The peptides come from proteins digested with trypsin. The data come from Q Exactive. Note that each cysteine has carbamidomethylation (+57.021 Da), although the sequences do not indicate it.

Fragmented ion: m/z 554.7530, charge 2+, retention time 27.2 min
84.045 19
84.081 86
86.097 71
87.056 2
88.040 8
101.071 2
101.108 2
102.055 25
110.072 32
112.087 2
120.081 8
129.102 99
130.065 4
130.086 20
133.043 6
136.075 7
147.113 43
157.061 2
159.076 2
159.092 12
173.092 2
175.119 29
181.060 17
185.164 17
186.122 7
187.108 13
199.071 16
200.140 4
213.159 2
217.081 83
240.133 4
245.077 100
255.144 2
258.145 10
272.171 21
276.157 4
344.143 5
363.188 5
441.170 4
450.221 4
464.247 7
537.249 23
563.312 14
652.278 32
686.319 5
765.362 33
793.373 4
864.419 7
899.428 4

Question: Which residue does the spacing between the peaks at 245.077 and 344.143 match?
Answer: Here the gap is 99.066, a match for valine (V) with its residue mass of 99.068.

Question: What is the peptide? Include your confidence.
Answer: DEVLDSSSEK
Confidence: 0.99

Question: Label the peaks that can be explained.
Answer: 84.045 imm(E-H2O); 84.081 imm(K-NH3); 86.097 imm(L/I); 88.040 a1; 101.108 imm(K); 102.055 imm(E); 129.102 y1-H2O; 130.086 y1-NH3; 147.113 y1; 185.164 int VL-CO; 213.159 int VL; 217.081 a2; 245.077 b2; 258.145 y2-H2O; 276.157 y2; 344.143 b3; 363.188 y3; 450.221 y4; 537.249 y5; 652.278 y6; 765.362 y7; 864.419 y8

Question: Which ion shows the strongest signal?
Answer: m/z 245.077 is b2: the first 2 residues (DE), charge 1+.

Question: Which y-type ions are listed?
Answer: y1, y2, y3, y4, y5, y6, y7 and y8.